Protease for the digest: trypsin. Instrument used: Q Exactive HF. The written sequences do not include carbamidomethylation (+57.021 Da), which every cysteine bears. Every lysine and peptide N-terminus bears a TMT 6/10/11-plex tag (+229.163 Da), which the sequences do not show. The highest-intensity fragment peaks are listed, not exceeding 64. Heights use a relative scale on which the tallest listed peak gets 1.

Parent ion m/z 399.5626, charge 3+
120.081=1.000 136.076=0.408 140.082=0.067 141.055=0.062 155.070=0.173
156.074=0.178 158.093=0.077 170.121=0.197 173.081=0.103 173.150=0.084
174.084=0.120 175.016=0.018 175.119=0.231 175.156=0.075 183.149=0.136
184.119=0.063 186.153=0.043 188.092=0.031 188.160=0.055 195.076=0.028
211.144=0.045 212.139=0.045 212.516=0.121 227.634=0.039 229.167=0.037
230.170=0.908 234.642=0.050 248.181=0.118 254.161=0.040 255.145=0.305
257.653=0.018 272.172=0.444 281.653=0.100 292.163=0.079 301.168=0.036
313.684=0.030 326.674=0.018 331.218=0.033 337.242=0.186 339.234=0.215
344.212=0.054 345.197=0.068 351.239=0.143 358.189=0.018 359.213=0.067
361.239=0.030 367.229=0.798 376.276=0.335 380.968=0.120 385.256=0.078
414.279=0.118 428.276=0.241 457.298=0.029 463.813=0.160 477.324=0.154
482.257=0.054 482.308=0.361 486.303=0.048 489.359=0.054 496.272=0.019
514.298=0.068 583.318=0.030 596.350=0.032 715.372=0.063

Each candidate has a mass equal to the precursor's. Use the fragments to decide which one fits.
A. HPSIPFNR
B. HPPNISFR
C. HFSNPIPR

C, sequence HFSNPIPR. Matching the b and y ions to the spectrum gives 3 for A, 3 for B and 12 for C.

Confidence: 0.99
What each peak is: 120.08 [Imm-F], 230.17 [cleaved tag], 367.23 [b1+], 272.17 [y2+], 482.31 [y4+], 255.15 [y2-NH3+], 175.12 [y1+], 339.23 [a1+], 183.15 [internal PI-CO], 292.16 [b3-H2O++], 385.26 [y3+], 158.09 [y1-NH3+], 514.30 [b2+], 184.12 [b1++], 715.37 [b4+], 486.30 [a2+], 211.14 [internal PI], 254.16 [y2-H2O+], 301.17 [b3++], 596.35 [y5+], 583.32 [b3-H2O+], 257.65 [b2++], 358.19 [b4++]